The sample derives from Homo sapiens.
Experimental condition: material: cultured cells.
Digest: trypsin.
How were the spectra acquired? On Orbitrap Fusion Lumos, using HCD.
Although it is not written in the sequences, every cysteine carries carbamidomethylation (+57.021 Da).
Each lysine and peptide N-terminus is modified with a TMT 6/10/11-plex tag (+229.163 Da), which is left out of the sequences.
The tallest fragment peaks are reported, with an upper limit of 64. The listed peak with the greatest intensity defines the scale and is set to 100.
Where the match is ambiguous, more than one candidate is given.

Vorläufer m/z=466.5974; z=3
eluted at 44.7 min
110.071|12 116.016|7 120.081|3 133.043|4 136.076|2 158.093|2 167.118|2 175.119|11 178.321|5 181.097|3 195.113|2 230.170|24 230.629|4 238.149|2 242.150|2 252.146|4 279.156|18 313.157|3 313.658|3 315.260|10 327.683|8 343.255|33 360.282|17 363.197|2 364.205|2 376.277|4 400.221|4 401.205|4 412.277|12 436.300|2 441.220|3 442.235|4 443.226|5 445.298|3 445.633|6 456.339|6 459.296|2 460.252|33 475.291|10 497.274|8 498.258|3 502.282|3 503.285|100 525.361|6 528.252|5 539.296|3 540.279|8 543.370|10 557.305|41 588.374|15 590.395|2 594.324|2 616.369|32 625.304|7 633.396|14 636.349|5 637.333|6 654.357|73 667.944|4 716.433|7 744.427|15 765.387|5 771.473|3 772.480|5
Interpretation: ICLQPPPTSR [99%]
Bonds covered: 8 of 9
Protein's organism: Homo sapiens
Observed mass: 1396.770 Da
Fragment matches:
110.071|12[unassigned] 116.016|7[unassigned] 120.081|3[unassigned] 133.043|4[imm C(cam)] 136.076|2[unassigned] 158.093|2[y1-17] 167.118|2[internal-PP-28] 175.119|11[y1] 178.321|5[unassigned] 181.097|3[unassigned] 195.113|2[internal-PP] 230.170|24[cleaved tag] 230.629|4[y4(2+)] 238.149|2[unassigned] 242.150|2[internal-LQ] 252.146|4[unassigned] 279.156|18[y5(2+)] 313.157|3[unassigned] 313.658|3[unassigned] 315.260|10[a1] 327.683|8[y6(2+)] 343.255|33[b1] 360.282|17[unassigned] 363.197|2[y3] 364.205|2[unassigned] 376.277|4[unassigned] 400.221|4[unassigned] 401.205|4[unassigned] 412.277|12[unassigned] 436.300|2[unassigned] 441.220|3[unassigned] 442.235|4[unassigned] 443.226|5[y4-17] 445.298|3[unassigned] 445.633|6[unassigned] 456.339|6[unassigned] 459.296|2[unassigned] 460.252|33[y4] 475.291|10[a2] 497.274|8[unassigned] 498.258|3[unassigned] 502.282|3[unassigned] 503.285|100[b2] 525.361|6[unassigned] 528.252|5[unassigned] 539.296|3[y5-18] 540.279|8[y5-17] 543.370|10[unassigned] 557.305|41[y5] 588.374|15[a3] 590.395|2[unassigned] 594.324|2[unassigned] 616.369|32[b3] 625.304|7[unassigned] 633.396|14[unassigned] 636.349|5[y6-18] 637.333|6[y6-17] 654.357|73[y6] 667.944|4[unassigned] 716.433|7[a4] 744.427|15[b4] 765.387|5[y7-17] 771.473|3[unassigned] 772.480|5[unassigned]